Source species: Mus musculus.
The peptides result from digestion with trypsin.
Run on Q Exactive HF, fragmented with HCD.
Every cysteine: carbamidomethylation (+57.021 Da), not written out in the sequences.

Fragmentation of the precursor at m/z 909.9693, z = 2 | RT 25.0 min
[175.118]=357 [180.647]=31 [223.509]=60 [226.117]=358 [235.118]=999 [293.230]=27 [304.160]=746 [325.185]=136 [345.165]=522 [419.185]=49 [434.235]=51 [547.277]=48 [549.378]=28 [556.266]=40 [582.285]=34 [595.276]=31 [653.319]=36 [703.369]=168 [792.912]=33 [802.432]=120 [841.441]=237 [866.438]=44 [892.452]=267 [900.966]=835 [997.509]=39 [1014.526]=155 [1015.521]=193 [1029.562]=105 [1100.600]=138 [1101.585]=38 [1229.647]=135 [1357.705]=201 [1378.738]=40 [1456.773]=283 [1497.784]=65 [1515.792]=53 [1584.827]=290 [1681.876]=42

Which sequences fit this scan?
#1 HPQVQEAQVVGVKDER [0.99]

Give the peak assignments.
175.118 -> y1, 226.117 -> internal PQ, 235.118 -> b2, 304.160 -> y2, 325.185 -> internal PQV, 345.165 -> b3-H2O, 419.185 -> y3, 547.277 -> y4, 582.285 -> internal PQVQE, 653.319 -> internal PQVQEA, 703.369 -> y6, 792.912 -> y14++, 802.432 -> y7, 841.441 -> y15++, 900.966 -> precursor-H2O++, 1029.562 -> y9, 1100.600 -> y10, 1229.647 -> y11, 1357.705 -> y12, 1456.773 -> y13, 1497.784 -> b14-H2O, 1515.792 -> b14, 1584.827 -> y14, 1681.876 -> y15

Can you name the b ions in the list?
b2 and b14.

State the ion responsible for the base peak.
You are looking at b2 at m/z 235.118, which corresponds to the first 2 residues (HP), charge 1+.

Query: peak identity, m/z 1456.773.
m/z 1456.773 corresponds to y13, i.e. the last 13 residues (VQEAQVVGVKDER), charge 1+.

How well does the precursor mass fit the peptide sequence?
The calculated m/z is 909.9765, so the error is -7.9 ppm.